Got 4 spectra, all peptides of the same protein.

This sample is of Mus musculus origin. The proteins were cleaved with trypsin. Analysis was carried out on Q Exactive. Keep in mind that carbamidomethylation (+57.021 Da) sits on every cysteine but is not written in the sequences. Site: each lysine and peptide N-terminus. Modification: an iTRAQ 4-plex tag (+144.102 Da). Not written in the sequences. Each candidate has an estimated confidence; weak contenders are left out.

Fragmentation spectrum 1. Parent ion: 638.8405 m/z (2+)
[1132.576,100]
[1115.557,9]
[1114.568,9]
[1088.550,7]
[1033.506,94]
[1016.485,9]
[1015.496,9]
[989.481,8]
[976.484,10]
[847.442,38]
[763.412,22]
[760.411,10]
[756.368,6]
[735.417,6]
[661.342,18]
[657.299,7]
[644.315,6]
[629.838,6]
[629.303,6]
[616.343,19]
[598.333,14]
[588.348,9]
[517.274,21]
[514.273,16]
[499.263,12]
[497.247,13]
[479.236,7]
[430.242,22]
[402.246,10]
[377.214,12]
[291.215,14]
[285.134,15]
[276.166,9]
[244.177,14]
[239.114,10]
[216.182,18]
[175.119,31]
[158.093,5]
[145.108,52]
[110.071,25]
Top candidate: VGESVFHTTR
Assignment confidence: 99%
Annotated peaks: y1 (175.119), y2 (276.166), y3 (377.214), y4 (514.273), y5 (661.342), y6 (760.411), y7 (847.442), y8 (976.484), y9 (1033.506), b1 (244.177), b3 (430.242), b4 (517.274), b5 (616.343), b6 (763.412), y1-NH3 (158.093), y4-NH3 (497.247), y5-NH3 (644.315), y9-H2O (1015.496), y9-NH3 (1016.485), b4-H2O (499.263), b5-H2O (598.333), a1 (216.182), a3 (402.246), a5 (588.348), a6 (735.417), prec-H2O++ (629.838), internal-HT (239.114), internal-FH (285.134), H immonium (110.071), intact tag (145.108)

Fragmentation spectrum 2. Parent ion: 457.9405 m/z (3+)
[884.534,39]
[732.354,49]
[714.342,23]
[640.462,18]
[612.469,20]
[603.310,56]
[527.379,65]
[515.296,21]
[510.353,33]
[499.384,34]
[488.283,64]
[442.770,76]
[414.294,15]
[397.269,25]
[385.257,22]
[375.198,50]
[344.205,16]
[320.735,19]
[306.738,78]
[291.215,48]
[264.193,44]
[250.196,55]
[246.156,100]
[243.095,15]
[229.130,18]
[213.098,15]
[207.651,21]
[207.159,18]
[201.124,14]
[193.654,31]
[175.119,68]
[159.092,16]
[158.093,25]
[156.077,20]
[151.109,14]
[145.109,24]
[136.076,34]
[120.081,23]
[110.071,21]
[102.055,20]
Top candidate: RLLIEDLEAR
Assignment confidence: 99%
Annotated peaks: y1 (175.119), y2 (246.156), y3 (375.198), y4 (488.283), y5 (603.310), y6 (732.354), b1++ (151.109), b2 (414.294), b2++ (207.651), b3 (527.379), b3++ (264.193), b4 (640.462), b4++ (320.735), b5++ (385.257), b6 (884.534), b6++ (442.770), y1-NH3 (158.093), y2-NH3 (229.130), y6-H2O (714.342), b2-NH3 (397.269), b3-NH3 (510.353), a3 (499.384), a4 (612.469), E immonium (102.055), intact tag (145.109)

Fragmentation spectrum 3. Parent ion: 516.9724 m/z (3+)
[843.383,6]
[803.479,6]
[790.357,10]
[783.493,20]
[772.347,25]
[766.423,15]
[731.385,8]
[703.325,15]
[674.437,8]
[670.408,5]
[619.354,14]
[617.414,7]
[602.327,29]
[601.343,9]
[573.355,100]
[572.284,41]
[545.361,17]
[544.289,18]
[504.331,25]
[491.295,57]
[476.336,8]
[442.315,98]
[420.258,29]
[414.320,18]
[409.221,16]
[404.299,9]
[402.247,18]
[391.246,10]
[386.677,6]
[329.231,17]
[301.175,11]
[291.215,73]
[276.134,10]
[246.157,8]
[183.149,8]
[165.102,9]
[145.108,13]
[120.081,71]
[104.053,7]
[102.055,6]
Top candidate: IALMPLFQAEK
Assignment confidence: 99%
Annotated peaks: y1 (291.215), y2 (420.258), y3 (491.295), y4 (619.354), y5 (766.423), b2 (329.231), b3 (442.315), b4 (573.355), b5 (670.408), b6 (783.493), y2-H2O (402.247), y4-H2O (601.343), y4-NH3 (602.327), y4-H2O++ (301.175), a3 (414.320), a4 (545.361), internal-FQ (276.134), E immonium (102.055), M immonium (104.053), F immonium (120.081), intact tag (145.108)

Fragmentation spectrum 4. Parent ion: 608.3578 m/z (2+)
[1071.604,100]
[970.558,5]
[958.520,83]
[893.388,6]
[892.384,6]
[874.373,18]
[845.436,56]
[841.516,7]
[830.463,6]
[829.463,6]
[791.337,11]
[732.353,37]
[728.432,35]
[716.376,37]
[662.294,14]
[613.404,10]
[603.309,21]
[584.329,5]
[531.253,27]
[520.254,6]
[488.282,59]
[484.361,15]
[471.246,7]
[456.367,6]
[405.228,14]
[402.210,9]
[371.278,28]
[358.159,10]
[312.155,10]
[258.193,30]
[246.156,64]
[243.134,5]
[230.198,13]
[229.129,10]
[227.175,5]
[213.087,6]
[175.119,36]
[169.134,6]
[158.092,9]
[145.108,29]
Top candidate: LLIEDLEAR
Assignment confidence: 99%
Annotated peaks: y1 (175.119), y2 (246.156), y4 (488.282), y5 (603.309), y6 (732.353), y7 (845.436), y8 (958.520), b1 (258.193), b2 (371.278), b3 (484.361), b4 (613.404), b5 (728.432), b6 (841.516), b7 (970.558), y1-NH3 (158.092), y2-NH3 (229.129), y8-NH3++ (471.246), a1 (230.198), a3 (456.367), internal-LI (227.175), internal-IE (243.134), internal-IED (358.159), intact tag (145.108)

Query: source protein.
NADH dehydrogenase [ubiquinone] 1 alpha subcomplex subunit 13 (Ndufa13, Q9ERS2).

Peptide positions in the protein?
RLLIEDLEAR (59-68), LLIEDLEAR (60-68), IALMPLFQAEK (69-79), VGESVFHTTR (106-115).

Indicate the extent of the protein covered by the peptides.
The coverage comes to 31 of 144 residues, or 22%.